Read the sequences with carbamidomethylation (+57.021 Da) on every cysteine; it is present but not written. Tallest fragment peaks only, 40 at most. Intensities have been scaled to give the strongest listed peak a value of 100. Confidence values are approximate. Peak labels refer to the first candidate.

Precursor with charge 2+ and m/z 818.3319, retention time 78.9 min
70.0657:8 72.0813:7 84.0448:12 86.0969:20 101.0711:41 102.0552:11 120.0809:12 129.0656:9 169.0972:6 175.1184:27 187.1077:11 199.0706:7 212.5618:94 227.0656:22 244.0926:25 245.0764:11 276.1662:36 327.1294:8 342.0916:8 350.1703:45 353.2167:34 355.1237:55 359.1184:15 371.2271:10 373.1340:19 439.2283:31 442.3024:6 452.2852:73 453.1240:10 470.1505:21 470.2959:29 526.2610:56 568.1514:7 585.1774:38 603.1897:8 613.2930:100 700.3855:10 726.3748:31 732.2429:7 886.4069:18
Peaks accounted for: 175.1184 y_1 +R; 276.1662 y_2 +T; 439.2283 y_3 +Y; 526.2610 y_4 +S; 613.2930 y_5 +S; 726.3748 y_6 +L; 886.4069 y_7 +C; 245.0764 b_2 +ED; 373.1340 b_3 +Q; 603.1897 b_5 +DD; 227.0656 b_2-H2O; 355.1237 b_3-H2O; 470.1505 b_4-H2O; 585.1774 b_5-H2O; 732.2429 b_6-H2O; 102.0552 a_1; 244.0926 internal DQ; 359.1184 internal DQD; 84.0448 immonium E-H2O; 86.0969 immonium L/I; 101.0711 immonium Q; 120.0809 immonium F
Hits:
  EDQDDFCLSSYTR, probability 99%
Modified residues: only the fixed ones | Molecular formula: C67H98N18O28S | Calculated monoisotopic mass: 1634.6519 Da | Precursor error: -1.6 ppm | Cleavages seen: 10 of 12 | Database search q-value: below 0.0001 | Protein's organism: Cryptococcus neoformans | Neutral mass: 1634.649 Da | Residues the ladder does not order: E1-D2

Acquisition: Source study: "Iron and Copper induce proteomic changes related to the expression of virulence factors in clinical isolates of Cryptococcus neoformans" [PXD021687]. Species of origin: Cryptococcus neoformans VNI. Conditions of this sample: strain: clinical isolate 2807 (VNI); material: cytoplasmic protein extract of yeast cells; medium: minimal medium. The proteins were cleaved with trypsin. The mass spectrometer was Q Exactive HF.